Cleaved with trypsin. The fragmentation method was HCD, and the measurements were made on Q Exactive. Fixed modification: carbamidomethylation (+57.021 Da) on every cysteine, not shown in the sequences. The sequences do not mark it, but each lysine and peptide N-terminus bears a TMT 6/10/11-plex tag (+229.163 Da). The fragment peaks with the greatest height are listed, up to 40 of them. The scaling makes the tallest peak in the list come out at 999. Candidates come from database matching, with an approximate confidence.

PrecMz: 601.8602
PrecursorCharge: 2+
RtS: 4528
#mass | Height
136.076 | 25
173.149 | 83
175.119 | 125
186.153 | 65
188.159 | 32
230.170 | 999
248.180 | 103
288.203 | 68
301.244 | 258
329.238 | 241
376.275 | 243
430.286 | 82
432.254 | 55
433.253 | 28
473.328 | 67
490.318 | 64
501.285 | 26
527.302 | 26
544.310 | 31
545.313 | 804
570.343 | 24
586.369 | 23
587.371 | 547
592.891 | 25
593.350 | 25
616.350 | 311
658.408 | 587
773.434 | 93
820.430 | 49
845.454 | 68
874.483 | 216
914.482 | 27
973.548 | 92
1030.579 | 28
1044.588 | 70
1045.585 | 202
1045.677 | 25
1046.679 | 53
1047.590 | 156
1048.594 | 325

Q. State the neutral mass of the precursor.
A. 1201.706 Da, i.e. (m/z − 1.00728) × 2.

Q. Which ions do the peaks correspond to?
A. 376.28: y1+ +K; 490.32: y2+ +N; 587.37: y3+ +P; 658.41: y4+ +A; 773.43: y5+ +D; 874.48: y6+ +T; 329.24: b1+ +V; 430.29: b2+ +T; 545.31: b3+ +D; 616.35: b4+ +A; 570.34: y3-NH3+; 527.30: b3-H2O+; 301.24: a1+; 593.35: precursor-NH3++; 230.17: intact tag

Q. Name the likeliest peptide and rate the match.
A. VTDAPNK
Confidence: near certain, 99%

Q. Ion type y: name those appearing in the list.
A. y1, y2, y3, y4, y5 and y6.